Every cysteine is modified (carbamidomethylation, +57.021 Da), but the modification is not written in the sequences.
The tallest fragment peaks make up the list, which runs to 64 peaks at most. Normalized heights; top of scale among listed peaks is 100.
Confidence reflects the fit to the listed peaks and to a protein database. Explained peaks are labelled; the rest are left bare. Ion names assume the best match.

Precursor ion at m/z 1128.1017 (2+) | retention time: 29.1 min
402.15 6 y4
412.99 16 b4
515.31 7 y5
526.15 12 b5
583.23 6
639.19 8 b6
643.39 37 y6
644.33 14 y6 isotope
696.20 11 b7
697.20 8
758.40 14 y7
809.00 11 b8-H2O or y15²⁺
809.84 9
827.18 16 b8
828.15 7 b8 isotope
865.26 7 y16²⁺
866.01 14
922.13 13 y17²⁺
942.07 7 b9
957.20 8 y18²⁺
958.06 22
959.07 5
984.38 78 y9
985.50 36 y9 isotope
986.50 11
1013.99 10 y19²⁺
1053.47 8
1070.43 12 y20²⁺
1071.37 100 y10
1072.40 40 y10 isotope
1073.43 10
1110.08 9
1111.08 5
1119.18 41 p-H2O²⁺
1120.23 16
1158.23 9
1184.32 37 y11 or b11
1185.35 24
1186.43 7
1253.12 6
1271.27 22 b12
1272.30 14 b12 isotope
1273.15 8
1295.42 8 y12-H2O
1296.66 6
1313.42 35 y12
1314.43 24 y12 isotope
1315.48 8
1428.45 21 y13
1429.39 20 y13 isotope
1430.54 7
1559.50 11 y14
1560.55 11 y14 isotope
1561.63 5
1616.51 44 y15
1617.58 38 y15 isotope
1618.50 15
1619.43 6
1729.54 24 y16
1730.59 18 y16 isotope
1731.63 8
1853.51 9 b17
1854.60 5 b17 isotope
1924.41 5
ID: DIIAILGMDELSPEDKLAVGR
Estimated confidence: very high
PTMs: none
Molecular formula: C98H167N25O33S
Monoisotopic mass: 2254.1879 Da
Precursor error: +0.4 ppm
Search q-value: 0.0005
Protein match: ATP synthase subunit beta (atpD, A0AAW4QE12)
Residues: 381-401
Neutral mass: 2254.189 Da
Stretches of unproven order: E10-L11, P13-E14, A18-R21

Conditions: The proteins were cleaved with trypsin. The data come from LTQ Orbitrap. MS2 resolution: low (0.5 m/z tolerance).